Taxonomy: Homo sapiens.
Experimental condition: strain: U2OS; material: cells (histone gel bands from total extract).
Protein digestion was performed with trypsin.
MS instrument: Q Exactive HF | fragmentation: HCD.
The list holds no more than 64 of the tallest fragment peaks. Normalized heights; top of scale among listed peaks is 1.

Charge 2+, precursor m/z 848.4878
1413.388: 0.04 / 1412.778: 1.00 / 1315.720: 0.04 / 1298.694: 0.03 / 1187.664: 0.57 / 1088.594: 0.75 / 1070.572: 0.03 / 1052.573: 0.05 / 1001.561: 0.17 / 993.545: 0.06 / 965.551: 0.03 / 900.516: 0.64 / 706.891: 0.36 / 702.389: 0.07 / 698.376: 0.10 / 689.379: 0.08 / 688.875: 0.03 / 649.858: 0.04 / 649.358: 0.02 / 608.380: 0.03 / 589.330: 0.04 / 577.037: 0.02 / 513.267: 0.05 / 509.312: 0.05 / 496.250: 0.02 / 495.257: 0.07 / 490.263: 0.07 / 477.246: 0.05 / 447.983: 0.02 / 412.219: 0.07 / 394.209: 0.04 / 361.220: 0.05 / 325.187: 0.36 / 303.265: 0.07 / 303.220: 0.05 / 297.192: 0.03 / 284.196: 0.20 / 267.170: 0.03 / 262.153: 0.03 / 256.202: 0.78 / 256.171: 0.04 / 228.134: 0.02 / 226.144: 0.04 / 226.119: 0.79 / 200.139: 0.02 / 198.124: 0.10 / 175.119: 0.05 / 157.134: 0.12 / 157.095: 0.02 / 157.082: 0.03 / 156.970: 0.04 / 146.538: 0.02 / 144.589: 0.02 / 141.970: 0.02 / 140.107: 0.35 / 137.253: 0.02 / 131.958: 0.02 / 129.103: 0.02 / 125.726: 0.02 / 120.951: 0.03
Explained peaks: a1 at 157.134 | y1 at 175.119 | internal-PQ-CO at 198.124 | internal-QV-CO at 200.139 | internal-PQ at 226.119 | internal-QV at 228.134 | a2 at 256.202 | y2 at 262.153 | b2-NH3 at 267.170 | b2 at 284.196 | internal-VPQ at 325.187 | y3 at 361.220 | internal-PQVS at 412.219 | y4 at 490.263 | b4 at 509.312 | internal-PQVST at 513.267 | y5 at 589.330 | b5 at 608.380 | y12-H2O(2+) at 649.358 | y12-NH3(2+) at 649.858 | y13-NH3(2+) at 698.376 | y13(2+) at 706.891 | y8 at 900.516 | y9 at 1001.561 | y10-H2O at 1070.572 | y10 at 1088.594 | y11 at 1187.664 | y12-NH3 at 1298.694 | y12 at 1315.720 | y13 at 1412.778
Best match: K[+56.0262]VPQVSTPTLVEVSR
Confidence: fairly confident
Modifications: propionylation on K1
Matched intensity: 82%
Cleavages seen: 11 of 14
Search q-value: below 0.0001
Precursor neutral mass: 1694.961 Da
Order not shown by the fragments: K1-V2, P8-L10